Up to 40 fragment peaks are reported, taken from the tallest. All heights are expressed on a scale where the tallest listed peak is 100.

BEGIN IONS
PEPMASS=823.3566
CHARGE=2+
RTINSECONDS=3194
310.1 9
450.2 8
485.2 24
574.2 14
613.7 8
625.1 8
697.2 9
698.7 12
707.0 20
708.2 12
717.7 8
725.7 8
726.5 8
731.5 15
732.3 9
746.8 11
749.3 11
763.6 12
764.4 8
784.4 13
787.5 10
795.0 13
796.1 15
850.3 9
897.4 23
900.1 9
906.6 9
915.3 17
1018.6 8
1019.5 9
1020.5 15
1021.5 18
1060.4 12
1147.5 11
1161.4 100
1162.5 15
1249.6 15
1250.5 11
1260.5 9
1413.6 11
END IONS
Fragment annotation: 310.1 is y2 +YK, 574.2 is y4 +TY, 897.4 is y7 +TC[+47.9847]A, 1060.4 is y8 +Y, 1161.4 is y9 +T, 1260.5 is y10 +V, 485.2 is b5, 749.3 is b7 +TY, 850.3 is b8 +T, 732.3 is b7-NH3, 1162.5 is y9 13C
Best hit: AGEQVTYTC[+47.9847]ATYYK
How sure: 85%
Runners-up: n/a
Modifications: trioxidation on C9
Calculated monoisotopic mass: 1644.6978 Da
Precursor error: +0.5 ppm
Cleavages seen: 7 of 13
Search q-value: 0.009
Organism: Homo sapiens

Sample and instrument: The sample derives from Homo sapiens. Experimental condition: material: blood plasma, immunodepleted of 14 abundant proteins. Proteins were digested with trypsin. Spectra were recorded on LTQ Orbitrap Elite using CID fragmentation. Low-resolution MS/MS; allow 0.5 m/z on fragment masses.